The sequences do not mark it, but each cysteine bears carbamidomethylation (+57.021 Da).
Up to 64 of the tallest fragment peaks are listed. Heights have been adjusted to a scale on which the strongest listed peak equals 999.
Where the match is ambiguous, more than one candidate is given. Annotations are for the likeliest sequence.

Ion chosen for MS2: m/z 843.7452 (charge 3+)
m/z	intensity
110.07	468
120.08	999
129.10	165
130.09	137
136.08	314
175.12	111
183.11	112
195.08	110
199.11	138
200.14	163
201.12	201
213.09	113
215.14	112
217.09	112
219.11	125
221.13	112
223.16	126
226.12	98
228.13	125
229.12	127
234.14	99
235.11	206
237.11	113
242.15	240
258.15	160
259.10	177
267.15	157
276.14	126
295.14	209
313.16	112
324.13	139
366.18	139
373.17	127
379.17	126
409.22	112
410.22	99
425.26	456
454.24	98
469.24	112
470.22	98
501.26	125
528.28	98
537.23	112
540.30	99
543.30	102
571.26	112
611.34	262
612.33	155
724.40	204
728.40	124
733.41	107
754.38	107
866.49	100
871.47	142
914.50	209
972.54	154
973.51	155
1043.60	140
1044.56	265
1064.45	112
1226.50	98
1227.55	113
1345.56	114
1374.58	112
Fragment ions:
imm F	120.08
imm H	110.07
y3	425.26
imm Y	136.08
y5	611.34
b2	242.15
y6	724.40
y8	972.54
y7	871.47
int(ADH)	324.13
int(DHI)	366.18
y1	175.12
b10	1226.50
Proposed peptide: LQEGYDHGYYFIATFIADHIR
Probability: 0.90
Modifications: none
Monoisotopic mass: 2528.2125 Da
Explained intensity: 36%
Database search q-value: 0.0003
Neutral mass: 2528.214 Da
Order not shown by the fragments: L1-Q2, E3-Y10, F11-A13, A17-D18, H19-I20

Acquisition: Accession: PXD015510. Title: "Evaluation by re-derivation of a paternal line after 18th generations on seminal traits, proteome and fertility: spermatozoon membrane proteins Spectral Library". The specimen is from Oryctolagus cuniculus cuniculus. Recorded for this sample: strain: paternal line R; material: spermatozoa. Digestion of the proteins employed trypsin. Instrument for these spectra: TripleTOF 5600.